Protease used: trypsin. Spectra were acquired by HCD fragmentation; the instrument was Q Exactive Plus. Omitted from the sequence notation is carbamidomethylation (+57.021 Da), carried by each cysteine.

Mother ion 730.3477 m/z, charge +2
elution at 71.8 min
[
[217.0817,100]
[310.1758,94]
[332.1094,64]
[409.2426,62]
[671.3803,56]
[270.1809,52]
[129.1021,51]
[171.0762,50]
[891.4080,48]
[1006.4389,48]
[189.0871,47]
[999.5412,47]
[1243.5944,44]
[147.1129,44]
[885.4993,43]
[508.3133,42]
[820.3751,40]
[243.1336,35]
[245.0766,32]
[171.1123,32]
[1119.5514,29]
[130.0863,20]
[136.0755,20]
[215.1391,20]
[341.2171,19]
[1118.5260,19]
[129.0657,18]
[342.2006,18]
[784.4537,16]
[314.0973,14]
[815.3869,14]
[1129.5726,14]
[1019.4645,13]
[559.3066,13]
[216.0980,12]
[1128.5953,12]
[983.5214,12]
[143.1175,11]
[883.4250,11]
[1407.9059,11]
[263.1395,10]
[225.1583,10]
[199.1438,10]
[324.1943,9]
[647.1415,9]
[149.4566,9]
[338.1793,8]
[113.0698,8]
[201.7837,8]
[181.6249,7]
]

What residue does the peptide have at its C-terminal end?
The residue is lysine (K).

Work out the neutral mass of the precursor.
Subtract 1.00728 from the m/z and multiply the result by 2: 1458.681 Da.

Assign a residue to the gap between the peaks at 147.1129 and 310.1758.
A gap of 163.0629 fits tyrosine (Y), residue mass 163.0633.

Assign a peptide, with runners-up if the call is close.
TDDENTLYVVYK
P(correct): 99%

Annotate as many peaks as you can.
| m/z | ion |
|---|---|
| 147.1129 | y1 |
| 310.1758 | y2 |
| 409.2426 | y3 |
| 508.3133 | y4 |
| 671.3803 | y5 |
| 784.4537 | y6 |
| 885.4993 | y7 |
| 999.5412 | y8 |
| 1128.5953 | y9 |
| 217.0817 | b2 |
| 332.1094 | b3 |
| 129.1021 | y1-H2O |
| 130.0863 | y1-NH3 |
| 314.0973 | b3-H2O |
| 189.0871 | a2 |
| 199.1438 | internal VV |
| 215.1391 | internal TL |
| 216.0980 | internal NT |
| 245.0766 | internal DE |
| 263.1395 | internal YV |
| 136.0755 | Imm-Y |